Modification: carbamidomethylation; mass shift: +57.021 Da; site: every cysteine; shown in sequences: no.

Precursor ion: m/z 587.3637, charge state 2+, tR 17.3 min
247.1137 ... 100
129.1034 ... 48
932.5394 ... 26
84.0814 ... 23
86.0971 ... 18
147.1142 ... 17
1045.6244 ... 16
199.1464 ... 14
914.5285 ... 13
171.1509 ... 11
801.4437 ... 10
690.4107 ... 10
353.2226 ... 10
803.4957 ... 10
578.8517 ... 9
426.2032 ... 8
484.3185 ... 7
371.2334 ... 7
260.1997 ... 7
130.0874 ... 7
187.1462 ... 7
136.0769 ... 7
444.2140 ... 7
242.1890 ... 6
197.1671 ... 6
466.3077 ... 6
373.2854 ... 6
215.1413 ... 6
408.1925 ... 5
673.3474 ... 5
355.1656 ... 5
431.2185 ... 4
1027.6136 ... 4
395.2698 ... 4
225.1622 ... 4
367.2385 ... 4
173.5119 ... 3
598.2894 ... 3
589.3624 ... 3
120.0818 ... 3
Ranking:
- KLEITTDLIK 0.99
Precursor error: +9.5 ppm; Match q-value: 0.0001; Residues the ladder does not order: T6-D7
Peaks accounted for:
247.1137 ... 100 ?
129.1034 ... 48 y1-H2O
932.5394 ... 26 y8
84.0814 ... 23 imm(K-NH3)
86.0971 ... 18 imm(L/I)
147.1142 ... 17 y1
1045.6244 ... 16 y9
199.1464 ... 14 ?
914.5285 ... 13 b8
171.1509 ... 11 ?
801.4437 ... 10 b7
690.4107 ... 10 y6
353.2226 ... 10 b3-H2O
803.4957 ... 10 y7
578.8517 ... 9 precursor-NH3(2+)
426.2032 ... 8 ?
484.3185 ... 7 b4
371.2334 ... 7 b3
260.1997 ... 7 y2
130.0874 ... 7 y1-NH3
187.1462 ... 7 IT-CO internal
136.0769 ... 7 ?
444.2140 ... 7 ?
242.1890 ... 6 b2
197.1671 ... 6 ?
466.3077 ... 6 b4-H2O
373.2854 ... 6 y3
215.1413 ... 6 IT internal
408.1925 ... 5 ?
673.3474 ... 5 ?
355.1656 ... 5 ?
431.2185 ... 4 ITTD internal
1027.6136 ... 4 b9
395.2698 ... 4 ?
225.1622 ... 4 b2-NH3
367.2385 ... 4 ?
173.5119 ... 3 ?
598.2894 ... 3 ?
589.3624 ... 3 y5
120.0818 ... 3 ?

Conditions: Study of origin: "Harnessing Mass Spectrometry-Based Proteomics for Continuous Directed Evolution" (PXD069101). The origin of the sample is Saccharomyces cerevisiae. Recorded for this sample: method: nano C18 LC, Orbitrap Fusion DDA, label-free. Proteins were cut into peptides with trypsin. The experiment used HCD for fragmentation.